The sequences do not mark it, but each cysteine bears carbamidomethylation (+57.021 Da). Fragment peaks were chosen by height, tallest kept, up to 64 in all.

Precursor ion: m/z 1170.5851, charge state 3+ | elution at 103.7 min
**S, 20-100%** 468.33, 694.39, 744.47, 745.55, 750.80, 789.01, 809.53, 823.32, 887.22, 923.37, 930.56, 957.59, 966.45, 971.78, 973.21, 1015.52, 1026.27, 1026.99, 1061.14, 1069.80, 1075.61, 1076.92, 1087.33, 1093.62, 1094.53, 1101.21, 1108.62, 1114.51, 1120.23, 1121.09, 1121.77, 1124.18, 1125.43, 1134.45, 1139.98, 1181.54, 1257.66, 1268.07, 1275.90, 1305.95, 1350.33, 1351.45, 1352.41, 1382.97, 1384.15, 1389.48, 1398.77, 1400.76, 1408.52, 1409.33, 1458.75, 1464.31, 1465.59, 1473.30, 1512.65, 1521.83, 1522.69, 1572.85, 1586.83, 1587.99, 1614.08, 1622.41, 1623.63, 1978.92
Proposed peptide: GIDFK[Label:2H(4)]EDGNILGHK[Label:2H(4)]LEYNYNSHNVYIMADK[Label:2H(4)] [0.90]
Mods: a SILAC label on K5, a SILAC label on K14 and a SILAC label on K30 | Elemental formula: C156H221[2H]12N41O49S | Precursor mass error: -4.0 ppm | Cleavages seen: 15 of 29 | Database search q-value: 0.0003 | From protein: Green fluorescent protein (GFP, P42212) | Residues: 127-156 | Species: Aequorea victoria | Order not shown by the fragments: G1-K5, G8-I10, L11-G12, K14-L15, E16-Y17, Y19-N20, N23-V24, M27-K30
Ions assigned:
ion	m/z
y4	468.33
y6	744.47
y8	957.59
y9	1094.53
y10	1181.54
y12	1458.75
y13	1572.85
y18^2	1124.18
y23^2	1351.45
y24^2	1408.52
y25^2	1473.30
b6	694.39
b7	809.53
b10	1093.62
b13	1400.76
b15^2	823.32
b24^2	1384.15
b25^2	1465.59
b26^2	1521.83
b28-H2O^2	1614.08
b18^2 or y26^3	1026.99
b10-H2O or y27^3	1075.61
y6 M+1	745.55

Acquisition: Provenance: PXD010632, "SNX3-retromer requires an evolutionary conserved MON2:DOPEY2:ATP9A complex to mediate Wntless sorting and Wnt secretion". The sample analysed here came from Homo sapiens. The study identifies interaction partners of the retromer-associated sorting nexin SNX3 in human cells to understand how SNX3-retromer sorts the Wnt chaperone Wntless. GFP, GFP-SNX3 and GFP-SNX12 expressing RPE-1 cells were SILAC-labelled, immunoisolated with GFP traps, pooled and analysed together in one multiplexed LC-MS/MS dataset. Recorded for this sample: strain: RPE-1; material: cell lysate; extract: GFP nanotrap immunoprecipitation; silac channels: GFP (light), GFP-SNX3 (medium), GFP-SNX12 (heavy). enzyme=trypsin. Instrument used: LTQ Orbitrap Velos. Fragmentation used: CID. Low-resolution MS/MS; allow 0.5 m/z on fragment masses.